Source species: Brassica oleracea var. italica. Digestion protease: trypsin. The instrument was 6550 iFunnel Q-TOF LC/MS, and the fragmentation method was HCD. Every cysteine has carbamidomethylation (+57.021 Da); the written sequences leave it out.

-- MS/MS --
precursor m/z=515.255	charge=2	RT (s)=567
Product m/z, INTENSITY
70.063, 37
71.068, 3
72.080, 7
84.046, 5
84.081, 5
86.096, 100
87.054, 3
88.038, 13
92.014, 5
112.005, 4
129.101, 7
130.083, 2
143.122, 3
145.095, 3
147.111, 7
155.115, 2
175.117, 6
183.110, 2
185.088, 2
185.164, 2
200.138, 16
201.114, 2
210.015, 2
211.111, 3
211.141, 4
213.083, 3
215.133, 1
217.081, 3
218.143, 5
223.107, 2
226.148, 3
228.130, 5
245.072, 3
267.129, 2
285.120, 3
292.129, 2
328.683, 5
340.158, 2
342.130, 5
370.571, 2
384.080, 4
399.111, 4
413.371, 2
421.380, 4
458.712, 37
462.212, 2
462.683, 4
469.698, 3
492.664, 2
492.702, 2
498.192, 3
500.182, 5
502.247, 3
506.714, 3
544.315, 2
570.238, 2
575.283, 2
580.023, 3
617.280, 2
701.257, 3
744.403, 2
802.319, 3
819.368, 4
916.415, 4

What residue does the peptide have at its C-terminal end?
It is lysine (K).

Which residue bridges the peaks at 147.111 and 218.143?
They sit 71.032 apart, and that matches alanine (A) (residue mass 71.037).

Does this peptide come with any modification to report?
Nope.

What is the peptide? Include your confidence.
IPDELDEAK
Match probability: 0.90
Close rivals: -

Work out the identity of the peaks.
70.063 imm P
71.068 imm P M+1
84.081 imm K-NH3
86.096 imm L/I
88.038 imm D
129.101 y(1)-H2O
130.083 y(1)-NH3
147.111 y(1)
185.088 int. PD-CO
200.138 y(2)-H2O
211.141 b(2)
213.083 int. PD
217.081 int. DE-CO
218.143 y(2)
245.072 int. DE
458.712 y(8)++
462.212 y(4)
570.238 int. PDELD
819.368 y(7)
916.415 y(8)